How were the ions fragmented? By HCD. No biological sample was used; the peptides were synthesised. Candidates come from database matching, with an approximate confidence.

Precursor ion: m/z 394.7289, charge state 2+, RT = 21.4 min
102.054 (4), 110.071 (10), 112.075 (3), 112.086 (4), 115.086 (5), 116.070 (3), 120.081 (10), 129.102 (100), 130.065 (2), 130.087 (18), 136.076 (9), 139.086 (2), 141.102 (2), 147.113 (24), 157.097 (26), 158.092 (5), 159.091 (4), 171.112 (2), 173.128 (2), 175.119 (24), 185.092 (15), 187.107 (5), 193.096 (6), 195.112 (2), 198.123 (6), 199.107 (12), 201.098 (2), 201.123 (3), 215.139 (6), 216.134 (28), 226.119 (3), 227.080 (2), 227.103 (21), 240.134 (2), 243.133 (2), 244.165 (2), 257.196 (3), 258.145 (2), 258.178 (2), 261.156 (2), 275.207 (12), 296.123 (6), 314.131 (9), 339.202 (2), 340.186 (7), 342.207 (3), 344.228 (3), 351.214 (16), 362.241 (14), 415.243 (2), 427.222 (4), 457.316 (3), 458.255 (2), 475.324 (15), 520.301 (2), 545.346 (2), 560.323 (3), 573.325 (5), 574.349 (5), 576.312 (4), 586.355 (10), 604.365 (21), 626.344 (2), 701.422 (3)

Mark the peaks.
147.113 (y_1) | 275.207 (y_2) | 362.241 (y_3) | 475.324 (y_4) | 604.365 (y_5) | 701.422 (y_6) | 351.214 (y_6++) | 185.092 (b_2) | 314.131 (b_3) | 427.222 (b_4) | 129.102 (y_1-H2O) | 130.087 (y_1-NH3) | 257.196 (y_2-H2O) | 258.178 (y_2-NH3) | 344.228 (y_3-H2O) | 457.316 (y_4-H2O) | 586.355 (y_5-H2O) | 342.207 (y_6-H2O++) | 296.123 (b_3-H2O) | 157.097 (a_2) | 340.186 (internal PEL) | 102.054 (Imm-E)

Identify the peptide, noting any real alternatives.
SPELSKK [99%]

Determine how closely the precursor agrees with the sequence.
Error in ppm: -0.9 (calculated m/z 394.7293).

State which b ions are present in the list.
b2, b3 and b4.

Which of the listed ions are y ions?
y1, y2, y3, y4, y5 and y6.